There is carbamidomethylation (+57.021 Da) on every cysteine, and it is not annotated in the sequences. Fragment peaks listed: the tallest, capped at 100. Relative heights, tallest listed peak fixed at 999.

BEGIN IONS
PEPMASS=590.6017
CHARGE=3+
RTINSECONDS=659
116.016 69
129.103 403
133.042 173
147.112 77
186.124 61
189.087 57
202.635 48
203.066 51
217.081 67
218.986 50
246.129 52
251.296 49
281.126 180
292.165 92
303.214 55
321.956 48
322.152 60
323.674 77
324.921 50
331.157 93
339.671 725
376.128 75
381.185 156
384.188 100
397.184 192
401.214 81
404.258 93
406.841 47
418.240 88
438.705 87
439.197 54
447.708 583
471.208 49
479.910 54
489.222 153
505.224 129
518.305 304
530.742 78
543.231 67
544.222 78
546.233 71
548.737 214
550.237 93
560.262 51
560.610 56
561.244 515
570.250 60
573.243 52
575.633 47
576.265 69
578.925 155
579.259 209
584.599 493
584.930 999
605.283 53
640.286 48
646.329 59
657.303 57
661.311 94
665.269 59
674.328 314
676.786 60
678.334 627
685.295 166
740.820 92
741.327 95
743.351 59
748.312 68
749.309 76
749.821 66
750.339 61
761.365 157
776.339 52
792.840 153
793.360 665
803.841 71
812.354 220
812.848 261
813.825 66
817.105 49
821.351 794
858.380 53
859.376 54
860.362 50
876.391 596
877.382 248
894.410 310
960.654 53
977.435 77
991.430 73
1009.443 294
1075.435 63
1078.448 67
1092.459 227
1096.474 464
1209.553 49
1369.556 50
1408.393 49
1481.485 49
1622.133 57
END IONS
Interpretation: KGSQCLSDTDCNTRK
P(correct): 99%
Alternative assignments: -
Chemical formula: C67H116N24O28S2
Error: +0.0 ppm
Share of listed intensity explained: 83%
Backbone bonds with an ion: 13 of 14
Neutral mass: 1768.783 Da
Annotation: 147.11 [y1], 303.21 [y2], 404.26 [y3], 202.64 [y3 2+], 518.31 [y4], 678.33 [y5], 339.67 [y5 2+], 793.36 [y6], 397.18 [y6 2+], 894.41 [y7], 447.71 [y7 2+], 1009.44 [y8], 505.22 [y8 2+], 1096.47 [y9], 548.74 [y9 2+], 1209.55 [y10], 605.28 [y10 2+], 685.30 [y11 2+], 792.84 [y13 2+], 821.35 [y14 2+], 186.12 [b2], 401.21 [b4], 561.24 [b5], 281.13 [b5 2+], 674.33 [b6], 761.37 [b7], 381.19 [b7 2+], 876.39 [b8], 977.44 [b9], 489.22 [b9 2+], 1092.46 [b10], 812.35 [b14 2+], 129.10 [y1-H2O], 661.31 [y5-NH3], 331.16 [y5-NH3 2+], 776.34 [y6-NH3], 877.38 [y7-NH3], 439.20 [y7-NH3 2+], 991.43 [y8-H2O], 1078.45 [y9-H2O], 676.79 [y11-NH3 2+], 740.82 [y12-NH3 2+], 812.85 [y14-NH3 2+], 384.19 [b4-NH3], 543.23 [b5-H2O], 544.22 [b5-NH3], 657.30 [b6-NH3], 743.35 [b7-H2O], 858.38 [b8-H2O], 1075.44 [b10-NH3], 803.84 [b14-NH3 2+], 584.60 [prec-H2O 3+], 584.93 [prec-NH3 3+], 189.09 [DT-CO internal], 203.07 [SD internal], 217.08 [DT internal], 376.13 [SQC internal], 133.04 [imm(C(cam))], 741.33 [y12-NH3 2+ M+1], 859.38 [b8-H2O M+1]

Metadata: Sample conditions: run type: standard. The fragments were produced by HCD. The peptides are synthetic standards.